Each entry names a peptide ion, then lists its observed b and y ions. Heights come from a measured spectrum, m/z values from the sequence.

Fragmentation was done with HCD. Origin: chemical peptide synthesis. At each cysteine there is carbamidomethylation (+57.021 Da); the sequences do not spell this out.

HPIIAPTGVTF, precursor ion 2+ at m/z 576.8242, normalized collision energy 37
[166.086,100] (y1)
[235.119,44] (b2)
[267.134,87] (y2)
[315.192,1] (b6^2)
[348.203,16] (b3)
[365.716,2] (b7^2)
[461.287,23] (b4)
[494.285,2] (b10^2)
[532.324,69] (b5)
[629.377,2] (b6)
[730.425,6] (b7)
[787.446,64] (b8)
[886.515,22] (b9)
[987.562,2] (b10)

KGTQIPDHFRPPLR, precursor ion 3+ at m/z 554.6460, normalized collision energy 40
[175.119,100] (y1)
[186.124,8] (b2)
[288.203,8] (y2)
[393.243,4] (y6^2)
[461.772,54] (y7^2)
[482.309,27] (y4)
[519.286,3] (y8^2)
[567.812,36] (y9^2)
[624.354,9] (y10^2)
[688.383,5] (y11^2)
[738.907,8] (y12^2)
[740.394,5] (b7)
[767.418,18] (y13^2)

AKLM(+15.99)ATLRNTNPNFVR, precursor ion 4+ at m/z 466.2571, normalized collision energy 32
[175.119,46] (y1)
[200.139,23] (b2)
[211.132,2] (y3^2)
[230.633,2] (b4^2)
[266.152,2] (b5^2)
[274.187,27] (y2)
[313.223,9] (b3)
[316.675,100] (b6^2)
[316.679,100] (y5^2)
[421.256,83] (y3)
[443.243,2] (b12^3)
[451.268,4] (b8^2)
[460.259,12] (b4)
[468.257,2] (y12^3)
[481.246,2] (y8^2)
[508.289,17] (b9^2)
[531.296,8] (b5)
[535.299,75] (y4)
[558.813,32] (b10^2)
[563.303,4] (b15^3)
[615.835,73] (b11^2)
[615.839,73] (y10^2)
[632.344,48] (b6)
[632.352,48] (y5)
[666.363,2] (y11^2)
[701.881,2] (y12^2)
[721.383,3] (b13^2)

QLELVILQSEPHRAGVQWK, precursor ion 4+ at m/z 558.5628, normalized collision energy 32
[147.113,44] (y1)
[242.150,23] (b2)
[333.192,17] (y2)
[360.202,13] (y9^3)
[371.193,16] (b3)
[484.277,20] (b4)
[539.799,62] (y9^2)
[583.345,36] (b5)
[604.320,29] (y10^2)
[617.341,10] (y5)
[647.836,100] (y11^2)
[696.429,13] (b6)
[711.865,76] (y12^2)
[768.408,95] (y13^2)
[824.950,33] (y14^2)
[844.479,18] (y7)
[874.484,15] (y15^2)
[1078.590,21] (y9)

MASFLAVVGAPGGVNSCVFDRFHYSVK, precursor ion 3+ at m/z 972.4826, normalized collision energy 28
[147.113,25] (y1)
[203.085,20] (b2)
[290.117,12] (b3)
[333.213,12] (y3)
[437.185,10] (b4)
[496.277,29] (y4)
[550.269,12] (b5)
[621.307,10] (b6)
[633.336,13] (y5)
[720.375,23] (b7)
[936.505,26] (y7)
[984.973,100] (y17^2)
[1020.491,27] (y18^2)
[1049.002,85] (y19^2)
[1051.532,12] (y8)
[1098.536,56] (y20^2)
[1148.071,24] (y21^2)
[1183.589,38] (y22^2)
[1198.600,12] (y9)
[1457.699,8] (y11)

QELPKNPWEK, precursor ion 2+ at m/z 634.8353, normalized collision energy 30
[147.113,22] (y1)
[258.108,46] (b2)
[276.155,15] (y2)
[371.193,25] (b3)
[401.216,1] (y6^2)
[449.743,44] (y7^2)
[462.235,4] (y3)
[506.285,18] (y8^2)
[559.287,38] (y4)
[561.783,6] (b9^2)
[570.806,4] (y9^2)
[673.330,19] (y5)
[710.383,1] (b6)
[801.425,11] (y6)
[807.436,2] (b7)
[898.478,100] (y7)
[993.515,4] (b8)
[1011.562,27] (y8)
[1122.558,5] (b9)

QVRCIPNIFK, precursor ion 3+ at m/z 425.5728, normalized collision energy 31
[147.113,36] (y1)
[228.134,13] (b2)
[261.158,15] (y4^2)
[272.637,8] (b4^2)
[294.181,60] (y2)
[309.684,28] (y5^2)
[377.705,2] (b6^2)
[384.235,15] (b3)
[407.265,13] (y3)
[521.308,29] (y4)
[544.266,59] (b4)
[573.826,3] (y9^2)
[618.361,100] (y5)
[657.350,20] (b5)
[754.403,3] (b6)
[868.446,4] (b7)

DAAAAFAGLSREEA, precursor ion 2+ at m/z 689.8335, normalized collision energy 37
[187.071,64] (b2)
[258.108,100] (b3)
[329.146,54] (b4)
[348.140,1] (y3)
[400.183,21] (b5)
[504.241,7] (y4)
[547.251,4] (b6)
[561.283,2] (y11^2)
[591.273,19] (y5)
[704.357,9] (y6)
[761.379,66] (y7)
[832.416,60] (y8)
[979.484,61] (y9)
[1031.527,2] (b11)
[1050.521,42] (y10)
[1121.559,16] (y11)
[1192.596,3] (y12)